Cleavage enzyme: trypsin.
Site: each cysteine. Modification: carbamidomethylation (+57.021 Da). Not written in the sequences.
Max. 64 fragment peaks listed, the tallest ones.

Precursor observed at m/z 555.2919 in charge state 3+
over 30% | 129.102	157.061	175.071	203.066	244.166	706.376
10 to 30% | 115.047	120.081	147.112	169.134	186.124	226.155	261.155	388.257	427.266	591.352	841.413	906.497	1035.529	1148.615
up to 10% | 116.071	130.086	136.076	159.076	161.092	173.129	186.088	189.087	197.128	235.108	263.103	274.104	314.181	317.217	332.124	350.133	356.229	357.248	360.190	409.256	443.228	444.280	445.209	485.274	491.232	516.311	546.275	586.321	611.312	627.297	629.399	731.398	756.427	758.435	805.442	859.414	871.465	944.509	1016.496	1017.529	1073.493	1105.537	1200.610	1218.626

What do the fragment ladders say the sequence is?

Precursor neutral mass is 1662.854 Da (m/z 555.2919, charge state 3+).

y-ion series, C-terminus onward, starting at 19.018 (water plus a proton):
y1 147.112: +128.094 = K
y2 244.166: +97.054 = P
y3 357.248: +113.082 = L/I
y4 444.280: +87.032 = S
y5 591.352: +147.072 = F
y6 706.376: +115.024 = D
y7 805.442: +99.066 = V
y8 906.497: +101.055 = T
y9 1035.529: +129.032 = E
y10 1148.615: +113.086 = L/I
Beyond the last y ion, up to the whole peptide (MH+): 515.25 = a gap, not read here

b series, reading in from the N-terminus, initial value a proton (1.007):
b2 203.066: +202.059 = tentatively A + M, or D + S, order unknown
b3 274.104: +71.038 = A
b? 859.414: +585.310 = a gap, not read here
b? 1073.493: +214.079 = tentatively D + V, order unknown

The complement of y 1148.615 lies 242.15 from b 274.104: tentatively K + N, order unknown

What the steps support is {202.059}A{242.15}LETVDFSLPK; they leave the rest open. I and L are not distinguished.

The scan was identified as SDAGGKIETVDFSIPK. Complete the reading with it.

The gap of 202.059 is SD, calculated 202.059.
The gap of 242.15 is GGK, calculated 242.138.
Its calculated mass is 1662.846 Da, and the precursor gives 1662.854.

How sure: confident, 99%
Labelled peaks: {"F immonium": 120.081, "y1-H2O": 129.102, "y1-NH3": 130.086, "y1": 147.112, "a2": 175.071, "internal AGG": 186.088, "internal GK": 186.124, "b2": 203.066, "y2-H2O": 226.155, "internal FS": 235.108, "y2": 244.166, "internal DF": 263.103, "b3": 274.104, "internal AGGK": 314.181, "internal DFS-H2O": 332.124, "internal DFS": 350.133, "internal GGKI": 356.229, "y3": 357.248, "y4": 444.280, "y5": 591.352, "b7-H2O": 611.312, "y6": 706.376, "y14(2+)": 731.398, "y7": 805.442, "b9-H2O": 841.413, "b9": 859.414, "y8": 906.497, "y9-H2O": 1017.529, "y9": 1035.529, "b11": 1073.493, "y10": 1148.615}